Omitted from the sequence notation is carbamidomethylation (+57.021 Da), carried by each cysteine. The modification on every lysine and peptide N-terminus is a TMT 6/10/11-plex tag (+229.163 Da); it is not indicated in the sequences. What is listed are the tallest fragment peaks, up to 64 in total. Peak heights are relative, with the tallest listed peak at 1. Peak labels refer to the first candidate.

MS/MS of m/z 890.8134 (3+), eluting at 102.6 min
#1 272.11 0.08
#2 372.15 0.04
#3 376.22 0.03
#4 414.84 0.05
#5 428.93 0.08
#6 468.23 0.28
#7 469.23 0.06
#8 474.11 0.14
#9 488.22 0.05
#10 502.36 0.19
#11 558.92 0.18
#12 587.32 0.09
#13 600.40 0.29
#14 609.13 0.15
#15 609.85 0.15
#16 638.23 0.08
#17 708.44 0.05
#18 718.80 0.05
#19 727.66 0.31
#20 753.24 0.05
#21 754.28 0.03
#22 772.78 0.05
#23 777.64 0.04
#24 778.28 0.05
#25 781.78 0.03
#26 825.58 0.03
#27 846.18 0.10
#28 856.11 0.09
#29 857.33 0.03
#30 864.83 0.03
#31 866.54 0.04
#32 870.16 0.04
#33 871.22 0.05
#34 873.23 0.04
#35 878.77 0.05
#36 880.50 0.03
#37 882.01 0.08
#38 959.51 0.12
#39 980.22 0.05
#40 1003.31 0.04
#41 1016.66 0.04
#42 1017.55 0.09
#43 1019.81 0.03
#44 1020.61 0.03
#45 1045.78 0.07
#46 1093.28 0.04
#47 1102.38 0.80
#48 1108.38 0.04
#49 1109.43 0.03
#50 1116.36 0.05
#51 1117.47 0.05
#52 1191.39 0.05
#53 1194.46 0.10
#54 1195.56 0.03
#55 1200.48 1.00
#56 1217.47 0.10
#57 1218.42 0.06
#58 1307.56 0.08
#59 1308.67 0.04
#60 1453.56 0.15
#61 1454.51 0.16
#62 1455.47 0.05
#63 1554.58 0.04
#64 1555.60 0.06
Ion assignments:
272.11 y2
468.23 y4
638.23 y6
753.24 y7
866.54 y8
980.22 y9
1108.38 y10
1453.56 y13
727.66 y13(2+)
1554.58 y14
372.15 b5(2+)
856.11 b6
428.93 b6(2+)
1003.31 b7
502.36 b7(2+)
1116.36 b8
558.92 b8(2+)
1217.47 b9
609.13 b9(2+)
708.44 b11(2+)
781.78 b12(2+)
846.18 b13(2+)
959.51 b15(2+)
1102.38 b18(2+)
1200.48 b20(2+)
600.40 b9-H2O(2+)
772.78 b12-H2O(2+)
469.23 y4 isotope
754.28 y7 isotope
1109.43 y10 isotope
1218.42 b9 isotope
1454.51 y13 isotope
Match: DHGGFLFITPTFQNLDGLPVPR
Confidence: 0.99
Mods: only the fixed ones | Formula: C122[13C]4H189N30[15N]O33 | Theoretical neutral mass: 2669.4169 Da | Precursor error: +0.6 ppm | Matched intensity: 73% | Cleavages seen: 13 of 21 | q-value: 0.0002 | Source protein: Zinc finger FYVE domain-containing protein 16 (Zfyve16, Q80U44) | Protein's organism: Mus musculus | Observed mass: 2669.418 Da | Residues the ladder does not order: D1-F5, P10-T11, G17-L18, P19-V20, P21-R22

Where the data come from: Species sampled: Mus musculus. The digesting enzyme was trypsin. Fragmented using CID. Fragment tolerance: 0.5 m/z.